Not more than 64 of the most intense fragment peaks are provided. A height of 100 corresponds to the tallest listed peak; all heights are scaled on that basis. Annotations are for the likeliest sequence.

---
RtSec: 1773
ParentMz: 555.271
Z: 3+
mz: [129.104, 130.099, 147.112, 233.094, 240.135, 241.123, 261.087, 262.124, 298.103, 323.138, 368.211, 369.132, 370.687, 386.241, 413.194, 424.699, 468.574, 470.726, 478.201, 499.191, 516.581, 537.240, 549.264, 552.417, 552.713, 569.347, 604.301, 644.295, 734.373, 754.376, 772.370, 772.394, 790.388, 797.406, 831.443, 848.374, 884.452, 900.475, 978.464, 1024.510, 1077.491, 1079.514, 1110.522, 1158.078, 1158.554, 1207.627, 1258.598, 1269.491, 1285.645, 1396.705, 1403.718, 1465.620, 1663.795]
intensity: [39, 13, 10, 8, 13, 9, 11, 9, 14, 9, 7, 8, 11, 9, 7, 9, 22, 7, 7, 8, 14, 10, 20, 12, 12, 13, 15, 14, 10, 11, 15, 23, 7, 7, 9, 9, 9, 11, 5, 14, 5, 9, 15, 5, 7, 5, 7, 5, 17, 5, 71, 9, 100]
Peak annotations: 147.112 y1, 549.264 y5, 734.373 y7, 1079.514 y10, 604.301 y11++, 1403.718 y13, 468.574 y13+++, 261.087 b2, 233.094 a2, 1663.795 precursor
Peptide: MEPVKSEEGKAMAEK
Assignment confidence: very likely
Modifications: none
Elemental formula: C69H118N18O25S2
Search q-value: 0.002
Source protein: Guanine nucleotide-binding protein Rho (D915_009307, A0A4E0QYI7)
Taxon: Fasciola hepatica
Precursor neutral mass: 1662.791 Da

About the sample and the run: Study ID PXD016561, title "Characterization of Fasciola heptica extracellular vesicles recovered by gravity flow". The material is from Fasciola hepatica. Peptides were generated by digestion with trypsin.